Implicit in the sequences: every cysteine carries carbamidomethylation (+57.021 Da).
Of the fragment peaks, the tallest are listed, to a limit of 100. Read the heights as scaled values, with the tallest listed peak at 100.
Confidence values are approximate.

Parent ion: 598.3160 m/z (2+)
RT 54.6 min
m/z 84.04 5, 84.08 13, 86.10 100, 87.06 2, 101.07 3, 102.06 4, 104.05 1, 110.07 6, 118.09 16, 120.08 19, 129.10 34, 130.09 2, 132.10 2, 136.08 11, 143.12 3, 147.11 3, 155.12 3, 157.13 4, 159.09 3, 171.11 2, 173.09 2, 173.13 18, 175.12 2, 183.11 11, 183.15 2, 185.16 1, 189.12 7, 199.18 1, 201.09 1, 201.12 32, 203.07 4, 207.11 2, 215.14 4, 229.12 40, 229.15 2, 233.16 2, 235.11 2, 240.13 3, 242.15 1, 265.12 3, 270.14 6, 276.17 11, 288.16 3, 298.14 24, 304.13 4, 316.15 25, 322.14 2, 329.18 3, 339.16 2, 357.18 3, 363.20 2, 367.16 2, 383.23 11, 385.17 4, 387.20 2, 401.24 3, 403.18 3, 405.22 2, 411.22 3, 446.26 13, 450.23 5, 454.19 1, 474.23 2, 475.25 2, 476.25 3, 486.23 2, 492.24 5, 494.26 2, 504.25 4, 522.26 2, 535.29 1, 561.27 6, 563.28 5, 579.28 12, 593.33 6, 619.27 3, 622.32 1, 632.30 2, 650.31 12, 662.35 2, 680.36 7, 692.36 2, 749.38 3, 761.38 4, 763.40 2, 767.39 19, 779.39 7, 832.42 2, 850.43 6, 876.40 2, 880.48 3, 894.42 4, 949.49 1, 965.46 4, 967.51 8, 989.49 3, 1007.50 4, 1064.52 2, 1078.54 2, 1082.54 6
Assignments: 84.04 = E-H2O immonium | 84.08 = K-NH3 immonium | 86.10 = L/I immonium | 102.06 = E immonium | 118.09 = y1 | 120.08 = F immonium | 171.11 = y2-H2O | 173.09 = int. EA-CO | 189.12 = y2 | 201.09 = int. EA | 201.12 = a2 | 203.07 = int. DS | 207.11 = int. SF-CO | 229.12 = b2 | 235.11 = int. SF | 276.17 = int. FK | 288.16 = a3 | 298.14 = b3-H2O | 304.13 = int. SSF-H2O | 316.15 = b3 | 322.14 = int. SSF | 329.18 = int. KEA | 363.20 = int. SFK | 387.20 = int. FKE-H2O | 403.18 = int. DSLS | 405.22 = int. FKE | 411.22 = b4-H2O | 446.26 = y4 | 450.23 = int. SSFK | 475.25 = y9-H2O++ | 476.25 = int. FKEA | 492.24 = int. SFKE | 593.33 = y5 | 662.35 = y6-H2O | 680.36 = y6 | 749.38 = y7-H2O | 767.39 = y7 | 880.48 = y8 | 949.49 = y9-H2O | 967.51 = y9 | 989.49 = b9-H2O | 1007.50 = b9 | 1064.52 = y10-H2O | 1078.54 = b10 | 1082.54 = y10
Ranking: {"IDSLSSFKEAV": "99%"}
Calculated monoisotopic mass: 1194.6132 Da
Bond coverage: 9 of 10
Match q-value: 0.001
Organism: Homo sapiens
Precursor neutral mass: 1194.617 Da
Cleavage: one end was not made by the enzyme
Stretches of unproven order: K8-E9

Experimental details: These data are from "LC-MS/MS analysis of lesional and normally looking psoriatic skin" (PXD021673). The sample was sourced from Homo sapiens. Punch biopsies homogenised in liquid nitrogen, SDC lysis with TCEP/chloroacetamide, trypsin digestion, SDB-RPS StageTip cleanup; nano-LC on C18 column (55 min gradient), Q Exactive Plus DDA with HCD, label-free MaxQuant quantification. Recorded for this sample: material: healthy skin; clinical group: healthy volunteer. Proteolytic enzyme: trypsin. Tandem mass spectra were obtained by HCD.